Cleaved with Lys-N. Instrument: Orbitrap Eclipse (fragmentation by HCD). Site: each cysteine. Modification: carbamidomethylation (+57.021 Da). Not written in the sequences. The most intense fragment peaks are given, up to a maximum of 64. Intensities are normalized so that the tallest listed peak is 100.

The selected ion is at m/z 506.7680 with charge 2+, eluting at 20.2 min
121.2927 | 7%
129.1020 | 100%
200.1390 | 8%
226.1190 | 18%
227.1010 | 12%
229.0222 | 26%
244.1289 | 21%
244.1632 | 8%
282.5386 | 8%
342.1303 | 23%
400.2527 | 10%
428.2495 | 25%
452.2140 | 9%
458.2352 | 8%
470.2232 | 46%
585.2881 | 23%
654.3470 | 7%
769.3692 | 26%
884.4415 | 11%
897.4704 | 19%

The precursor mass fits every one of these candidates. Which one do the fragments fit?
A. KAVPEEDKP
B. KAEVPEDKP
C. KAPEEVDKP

B = KAEVPEDKP. b and y ions matched in the spectrum: 6 for A, 8 for B and 6 for C.

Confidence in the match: 99%
Peak labels:
470.2232	y4-H2O
769.3692	b7
428.2495	b4
342.1303	int. PED
585.2881	y5
244.1289	int. DK
897.4704	b8
227.1010	int. PE
884.4415	y8
400.2527	a4
244.1632	y2
200.1390	b2
654.3470	b6